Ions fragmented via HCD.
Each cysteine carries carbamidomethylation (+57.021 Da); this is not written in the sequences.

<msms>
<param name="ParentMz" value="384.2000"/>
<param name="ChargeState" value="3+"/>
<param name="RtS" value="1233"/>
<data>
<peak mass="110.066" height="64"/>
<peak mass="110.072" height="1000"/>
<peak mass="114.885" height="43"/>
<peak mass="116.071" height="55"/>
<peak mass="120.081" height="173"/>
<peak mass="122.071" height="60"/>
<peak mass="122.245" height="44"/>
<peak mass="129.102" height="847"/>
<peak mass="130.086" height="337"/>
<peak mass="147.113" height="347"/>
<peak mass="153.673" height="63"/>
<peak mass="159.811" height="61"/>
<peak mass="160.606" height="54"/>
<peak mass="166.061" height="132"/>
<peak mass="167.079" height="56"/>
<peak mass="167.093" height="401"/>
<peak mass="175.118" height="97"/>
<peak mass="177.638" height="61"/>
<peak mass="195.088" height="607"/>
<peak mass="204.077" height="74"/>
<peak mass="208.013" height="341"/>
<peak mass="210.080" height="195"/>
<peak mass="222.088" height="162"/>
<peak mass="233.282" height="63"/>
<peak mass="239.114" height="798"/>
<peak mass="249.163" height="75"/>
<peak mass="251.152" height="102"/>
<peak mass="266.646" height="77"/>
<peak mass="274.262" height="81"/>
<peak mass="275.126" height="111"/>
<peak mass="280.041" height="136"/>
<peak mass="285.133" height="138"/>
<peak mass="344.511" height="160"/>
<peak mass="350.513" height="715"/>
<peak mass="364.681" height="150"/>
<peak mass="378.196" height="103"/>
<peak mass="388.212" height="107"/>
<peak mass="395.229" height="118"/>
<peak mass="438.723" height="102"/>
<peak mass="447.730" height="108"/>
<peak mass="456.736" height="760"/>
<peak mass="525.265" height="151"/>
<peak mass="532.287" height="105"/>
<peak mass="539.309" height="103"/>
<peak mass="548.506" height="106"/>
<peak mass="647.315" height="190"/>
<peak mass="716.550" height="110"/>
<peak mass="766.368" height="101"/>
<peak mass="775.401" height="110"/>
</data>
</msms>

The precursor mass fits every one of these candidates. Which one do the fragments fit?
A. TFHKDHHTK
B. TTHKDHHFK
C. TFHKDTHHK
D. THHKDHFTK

The answer is D, THHKDHFTK. Count of matched b and y ions: 3 for A, 2 for B, 2 for C and 10 for D.

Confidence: 90%
Assigned peaks: y1 147.113; y3 395.229; y4 532.287; y4^2 266.646; y5 647.315; y6 775.401; y6^2 388.212; y7^2 456.736; y8^2 525.265; y8^3 350.513; b2 239.114; y1-18 129.102; y1-17 130.086; y2-17^2 116.071; y7-18^2 447.730; p-18^3 378.196; internal HH 275.126; internal HF 285.133; immonium H 110.072; immonium F 120.081